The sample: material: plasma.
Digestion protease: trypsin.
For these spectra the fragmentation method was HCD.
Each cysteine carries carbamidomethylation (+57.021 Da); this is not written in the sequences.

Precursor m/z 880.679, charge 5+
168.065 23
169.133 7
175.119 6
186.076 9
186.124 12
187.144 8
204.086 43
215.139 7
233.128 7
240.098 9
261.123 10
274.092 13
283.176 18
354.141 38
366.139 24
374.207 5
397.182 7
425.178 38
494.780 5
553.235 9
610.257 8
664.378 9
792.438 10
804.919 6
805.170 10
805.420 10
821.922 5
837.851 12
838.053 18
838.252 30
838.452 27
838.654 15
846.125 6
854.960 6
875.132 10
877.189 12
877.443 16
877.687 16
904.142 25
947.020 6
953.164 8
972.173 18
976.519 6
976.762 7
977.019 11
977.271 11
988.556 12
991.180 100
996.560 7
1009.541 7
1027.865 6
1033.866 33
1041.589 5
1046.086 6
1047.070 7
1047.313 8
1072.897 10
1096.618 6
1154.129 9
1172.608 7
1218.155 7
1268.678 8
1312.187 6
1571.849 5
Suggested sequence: ITPGKPYILTVPGHLDEMQLDIQARYIYGKPVQGVAYVR, probability 0.60
Precursor neutral mass: 4398.359 Da
Peak assignments: 175.119 y1, 187.144 a2, 215.139 b2, 494.780 y9++, 664.378 y6, 792.438 y7, 837.851 y37^5, 838.053 y37^5 M+1, 838.252 y37^5 M+2, 838.452 y37^5 M+3, 988.556 y9, 1072.897 y28+++